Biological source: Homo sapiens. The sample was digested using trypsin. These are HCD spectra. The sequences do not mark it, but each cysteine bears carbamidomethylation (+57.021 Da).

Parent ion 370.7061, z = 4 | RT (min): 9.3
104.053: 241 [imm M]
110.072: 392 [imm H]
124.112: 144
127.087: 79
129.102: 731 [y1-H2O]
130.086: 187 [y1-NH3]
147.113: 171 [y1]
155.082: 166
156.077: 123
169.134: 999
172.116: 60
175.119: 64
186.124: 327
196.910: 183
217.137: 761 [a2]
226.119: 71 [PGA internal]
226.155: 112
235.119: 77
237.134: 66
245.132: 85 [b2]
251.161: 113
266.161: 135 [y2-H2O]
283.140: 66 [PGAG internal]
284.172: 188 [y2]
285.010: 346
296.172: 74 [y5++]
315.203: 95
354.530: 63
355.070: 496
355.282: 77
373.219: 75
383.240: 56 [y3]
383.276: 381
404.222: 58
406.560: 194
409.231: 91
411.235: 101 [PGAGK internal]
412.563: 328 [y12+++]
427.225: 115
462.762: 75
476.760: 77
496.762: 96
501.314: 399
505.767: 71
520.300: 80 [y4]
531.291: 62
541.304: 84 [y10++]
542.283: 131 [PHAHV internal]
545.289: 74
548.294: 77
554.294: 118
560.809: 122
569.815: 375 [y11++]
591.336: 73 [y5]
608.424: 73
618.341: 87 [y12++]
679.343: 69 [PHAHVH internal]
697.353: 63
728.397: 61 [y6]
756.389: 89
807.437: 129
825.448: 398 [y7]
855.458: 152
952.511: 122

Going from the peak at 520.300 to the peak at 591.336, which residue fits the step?
A difference of 71.036 is observed; it matches alanine (A), residue mass 71.037.

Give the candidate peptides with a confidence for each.
IMPGAGKPHAHVHK, 0.99

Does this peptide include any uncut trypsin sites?
No, none.

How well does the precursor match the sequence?
The deviation from the calculated m/z of 370.7055 is +1.6 ppm.

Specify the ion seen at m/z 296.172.
m/z 296.172 is y5++: the last 5 residues (AHVHK), charge 2+.